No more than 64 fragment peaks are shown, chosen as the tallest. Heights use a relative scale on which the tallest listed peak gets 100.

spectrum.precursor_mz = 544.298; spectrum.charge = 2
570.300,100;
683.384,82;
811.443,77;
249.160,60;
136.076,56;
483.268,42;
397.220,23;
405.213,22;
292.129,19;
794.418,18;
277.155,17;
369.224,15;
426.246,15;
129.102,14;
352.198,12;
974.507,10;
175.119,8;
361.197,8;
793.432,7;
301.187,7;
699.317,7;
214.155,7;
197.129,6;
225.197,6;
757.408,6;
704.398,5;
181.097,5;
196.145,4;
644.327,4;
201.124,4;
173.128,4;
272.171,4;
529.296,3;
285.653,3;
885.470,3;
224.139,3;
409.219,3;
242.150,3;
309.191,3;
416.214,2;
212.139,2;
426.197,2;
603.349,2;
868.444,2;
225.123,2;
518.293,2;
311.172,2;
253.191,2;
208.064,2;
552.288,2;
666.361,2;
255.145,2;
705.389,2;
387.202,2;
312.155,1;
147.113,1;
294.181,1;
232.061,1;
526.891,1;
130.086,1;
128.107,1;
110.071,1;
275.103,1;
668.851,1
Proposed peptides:
* LYQLSGGPPR, probability 99%
Modifications: none | Molecular formula: C49H78N14O14 | Calculated monoisotopic mass: 1086.5822 Da | Bond coverage: 9 of 9 | From protein: Uronyl 2-sulfotransferase (UST, Q9Y2C2) | Protein positions: 64-73 | Protein's organism: Homo sapiens | Order not fixed by the main ion series: none
Labelled peaks: 136.076 = immonium Y; 173.128 = int. LS-CO; 175.119 = y1; 201.124 = int. LS; 214.155 = int. QL-CO; 242.150 = int. QL; 249.160 = a2; 255.145 = y2-NH3; 272.171 = y2; 277.155 = b2; 285.653 = y6²⁺; 292.129 = int. YQ; 352.198 = y3-NH3; 369.224 = y3; 387.202 = b3-H2O; 397.220 = y8-H2O²⁺; 405.213 = b3; 409.219 = y4-NH3; 426.246 = y4; 483.268 = y5; 518.293 = b4; 552.288 = y6-H2O; 570.300 = y6; 666.361 = y7-NH3; 683.384 = y7; 793.432 = y8-H2O; 794.418 = y8-NH3; 811.443 = y8; 974.507 = y9

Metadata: The sample comes from Homo sapiens. Fragmentation technique: HCD.